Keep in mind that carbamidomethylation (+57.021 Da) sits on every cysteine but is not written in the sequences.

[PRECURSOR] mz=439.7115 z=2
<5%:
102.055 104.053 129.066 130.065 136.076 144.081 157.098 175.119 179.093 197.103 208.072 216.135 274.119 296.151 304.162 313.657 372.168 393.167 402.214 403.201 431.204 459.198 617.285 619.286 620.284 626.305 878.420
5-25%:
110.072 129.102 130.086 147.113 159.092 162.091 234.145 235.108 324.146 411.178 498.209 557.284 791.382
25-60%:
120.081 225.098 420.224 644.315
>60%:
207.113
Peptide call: SFSHWSK (firm, 99%)
Molecular formula: C41H55N11O11
Theoretical neutral mass: 877.4083 Da
Error: +0.2 ppm
Protein match: Zinc finger protein 787 (ZNF787, Q6DD87)
Protein positions: 74-80
Taxon: Homo sapiens
Precursor neutral mass: 877.408 Da
Assignments: y1 at 147.113; y2 at 234.145; y3 at 420.224; y4 at 557.284; y5 at 644.315; y6 at 791.382; b2 at 235.108; b4 at 459.198; y1-H2O at 129.102; y1-NH3 at 130.086; y2-H2O at 216.135; y3-H2O at 402.214; y3-NH3 at 403.201; y5-H2O at 626.305; y5-H2O++ at 313.657; a2 at 207.113; a4 at 431.204; precursor at 878.420; internal SH-CO at 197.103; internal SH at 225.098; internal WS at 274.119; internal HW-CO at 296.151; internal HW at 324.146; internal FSH at 372.168; internal SHW-H2O at 393.167; internal SHW at 411.178; internal SHWS at 498.209; Imm-H at 110.072; Imm-F at 120.081; Imm-W at 159.092

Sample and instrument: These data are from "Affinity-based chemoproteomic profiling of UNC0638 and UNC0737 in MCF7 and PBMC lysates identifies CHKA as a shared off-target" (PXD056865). The sample analysed here came from Homo sapiens. Recorded for this sample: strain: MCF7; material: whole cell lysate; extract: affinity pull-down on immobilised UNC0965 (biotinylated UNC0638). For digestion, trypsin was used. Acquired on Q Exactive. Fragments with a clear isotope pattern were recalculated as singly charged ions.